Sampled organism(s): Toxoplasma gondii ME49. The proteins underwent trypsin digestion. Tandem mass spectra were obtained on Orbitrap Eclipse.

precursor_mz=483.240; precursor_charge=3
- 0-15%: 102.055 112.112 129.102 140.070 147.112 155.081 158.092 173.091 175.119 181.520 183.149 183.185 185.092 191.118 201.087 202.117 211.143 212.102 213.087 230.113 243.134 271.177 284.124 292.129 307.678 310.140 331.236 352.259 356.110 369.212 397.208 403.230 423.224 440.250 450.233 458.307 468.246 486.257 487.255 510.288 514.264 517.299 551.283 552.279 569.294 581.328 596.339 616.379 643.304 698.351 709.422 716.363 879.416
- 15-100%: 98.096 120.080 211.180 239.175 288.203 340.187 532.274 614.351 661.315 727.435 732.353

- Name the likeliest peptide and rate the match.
  QTPLEFAEEDLR, probability 0.99

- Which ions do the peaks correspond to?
  y1 (175.119); y2 (288.203); y3 (403.230); y3²⁺ (202.117); y4 (532.274); y5 (661.315); y6 (732.353); y7 (879.416); b2 (230.113); b4 (440.250); b5 (569.294); b6 (716.363); y1-NH3 (158.092); y2-NH3 (271.177); y4-H2O (514.264); y5-H2O (643.304); b2-H2O (212.102); b2-NH3 (213.087); b3-NH3 (310.140); b4-NH3 (423.224); b5-H2O (551.283); b6-H2O (698.351); PLE internal (340.187); PLEF internal (487.255); E immonium (102.055); F immonium (120.080)